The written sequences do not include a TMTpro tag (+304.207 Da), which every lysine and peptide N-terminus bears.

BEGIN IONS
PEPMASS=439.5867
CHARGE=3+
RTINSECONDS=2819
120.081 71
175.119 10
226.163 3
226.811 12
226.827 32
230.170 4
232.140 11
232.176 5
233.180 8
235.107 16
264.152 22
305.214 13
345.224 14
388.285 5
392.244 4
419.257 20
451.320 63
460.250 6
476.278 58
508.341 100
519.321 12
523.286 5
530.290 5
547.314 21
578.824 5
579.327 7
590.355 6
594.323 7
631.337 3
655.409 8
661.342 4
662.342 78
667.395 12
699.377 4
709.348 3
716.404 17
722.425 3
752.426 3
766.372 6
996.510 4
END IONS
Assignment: NGADFGK (confidence 0.99)
Formula: C46[13C]14H95N11[15N]4O17 | Monoisotopic mass: 1315.7381 Da | Error: +0.1 ppm | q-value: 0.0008 | Neutral mass: 1315.738 Da | Stretches of unproven order: none
Fragment annotation: y2 at 508.341 | b4 at 662.342 | F immonium at 120.081 | y1 at 451.320 | b2 at 476.278 | b3 at 547.314 | b1 at 419.257 | intact tag at 305.214 | a3 at 519.321 | y3 at 655.409 | b3-NH3 at 530.290 | y4-H2O at 752.426 | y1^2 at 226.163

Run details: Enzyme: trypsin. The mass spectrometer was Orbitrap Fusion Lumos.